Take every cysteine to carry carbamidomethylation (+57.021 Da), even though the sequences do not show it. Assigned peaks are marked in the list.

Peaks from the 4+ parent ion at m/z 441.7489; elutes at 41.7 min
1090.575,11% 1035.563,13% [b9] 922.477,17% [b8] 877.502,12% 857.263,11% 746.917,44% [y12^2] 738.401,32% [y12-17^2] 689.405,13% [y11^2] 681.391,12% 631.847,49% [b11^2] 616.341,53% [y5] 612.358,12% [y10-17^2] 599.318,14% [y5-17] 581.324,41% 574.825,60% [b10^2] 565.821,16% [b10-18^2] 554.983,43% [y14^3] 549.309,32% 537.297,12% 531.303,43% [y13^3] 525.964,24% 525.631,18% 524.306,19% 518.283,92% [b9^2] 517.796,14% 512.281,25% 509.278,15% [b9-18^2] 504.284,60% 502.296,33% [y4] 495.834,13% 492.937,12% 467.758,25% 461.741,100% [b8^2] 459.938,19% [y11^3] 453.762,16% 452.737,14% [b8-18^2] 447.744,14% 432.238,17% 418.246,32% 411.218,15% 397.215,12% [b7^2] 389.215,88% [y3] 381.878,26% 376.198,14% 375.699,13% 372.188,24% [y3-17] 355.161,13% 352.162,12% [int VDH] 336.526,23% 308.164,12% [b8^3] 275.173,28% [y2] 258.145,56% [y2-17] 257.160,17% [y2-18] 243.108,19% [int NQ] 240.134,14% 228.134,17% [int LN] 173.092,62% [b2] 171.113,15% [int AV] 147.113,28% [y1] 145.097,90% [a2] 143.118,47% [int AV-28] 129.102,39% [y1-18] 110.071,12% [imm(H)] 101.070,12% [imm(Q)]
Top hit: TAVDHIREILNINQK
ID confidence: 0.99
PTMs: none
Intensity explained: 70%
Backbone bonds with an ion: 12 of 14
Protein match: Complement C2 (C2, P06681)
Precursor neutral mass: 1762.966 Da
Order not fixed by the main ion series: H5-R7

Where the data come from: The sample was prepared from Homo sapiens. Peptides were produced with trypsin as the protease. Fragmentation mode: HCD.